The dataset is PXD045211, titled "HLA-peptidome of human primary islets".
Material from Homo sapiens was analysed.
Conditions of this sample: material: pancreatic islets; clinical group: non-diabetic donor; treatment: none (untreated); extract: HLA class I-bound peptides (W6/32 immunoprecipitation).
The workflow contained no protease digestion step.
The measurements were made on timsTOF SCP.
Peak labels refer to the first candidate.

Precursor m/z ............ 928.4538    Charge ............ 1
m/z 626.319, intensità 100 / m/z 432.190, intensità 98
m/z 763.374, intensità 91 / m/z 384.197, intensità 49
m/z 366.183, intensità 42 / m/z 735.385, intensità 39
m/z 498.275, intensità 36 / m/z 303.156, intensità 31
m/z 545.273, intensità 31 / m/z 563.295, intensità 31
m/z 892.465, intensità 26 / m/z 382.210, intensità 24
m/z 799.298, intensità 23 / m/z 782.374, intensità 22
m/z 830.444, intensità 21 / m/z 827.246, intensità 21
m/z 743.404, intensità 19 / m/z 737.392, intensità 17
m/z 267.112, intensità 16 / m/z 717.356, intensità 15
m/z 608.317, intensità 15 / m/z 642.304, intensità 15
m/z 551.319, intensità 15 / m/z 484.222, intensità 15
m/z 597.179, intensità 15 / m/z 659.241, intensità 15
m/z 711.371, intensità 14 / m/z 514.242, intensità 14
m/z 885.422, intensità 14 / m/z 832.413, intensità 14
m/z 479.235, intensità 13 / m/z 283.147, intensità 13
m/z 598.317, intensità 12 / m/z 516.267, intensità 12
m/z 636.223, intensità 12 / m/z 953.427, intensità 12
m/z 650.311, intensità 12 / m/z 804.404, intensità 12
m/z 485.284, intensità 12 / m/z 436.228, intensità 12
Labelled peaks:
ion	m/z
b6	626.319
y3	432.190
b7	763.374
b4	384.197
b4-H2O	366.183
a7	735.385
y2	303.156
y4	545.273
EH internal	267.112
y6	717.356
b6-H2O	608.317
b3	283.147
a6	598.317
Sequence: PNATLEHF (firm)
Formula: C42H61N11O13; Error: +1.6 ppm; Explained intensity: 54%; Cleavages seen: 6 of 7; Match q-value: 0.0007; Protein match: Ceramide synthase 2 (CERS2, Q96G23); Residues: 80-87; Taxon: Homo sapiens; Residues the ladder does not order: P1-N2